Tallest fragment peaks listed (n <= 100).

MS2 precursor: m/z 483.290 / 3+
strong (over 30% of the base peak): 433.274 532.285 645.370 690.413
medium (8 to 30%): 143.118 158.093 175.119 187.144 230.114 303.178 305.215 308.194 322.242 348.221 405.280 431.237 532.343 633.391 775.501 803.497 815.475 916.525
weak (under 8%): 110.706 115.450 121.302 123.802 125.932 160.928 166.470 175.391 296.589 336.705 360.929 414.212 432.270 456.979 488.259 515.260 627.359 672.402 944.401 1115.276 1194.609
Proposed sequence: [TMTpro]-QVTGIITQGAR (very strong, 99%)
Monoisotopic mass: 1446.8479 Da
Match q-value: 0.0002
Taxon: Mus musculus
Neutral mass: 1446.848 Da
Residues whose order the peaks leave open: G9-A10
Peak identities:
  175.119 y1+
  303.178 y3+
  431.237 y4+
  532.285 y5+
  645.370 y6+
  815.475 y8+
  916.525 y9+
  433.274 b1+
  532.343 b2+
  633.391 b3+
  690.413 b4+
  803.497 b5+
  158.093 y1-NH3+
  414.212 y4-NH3+
  515.260 y5-NH3+
  627.359 y6-H2O+
  672.402 b4-H2O+
  405.280 a1+
  775.501 a5+
  230.114 internal-TQ
  305.215 tag ion

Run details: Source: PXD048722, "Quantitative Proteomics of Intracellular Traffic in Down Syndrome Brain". Sample species: Mus musculus. Conditions of this sample: strain: Ts65Dn x B6C3F1 offspring; material: cerebral cortex synaptic fraction; extract: Triton-insoluble synaptic fraction. The protease used was trypsin. Instrument of acquisition: Orbitrap Fusion.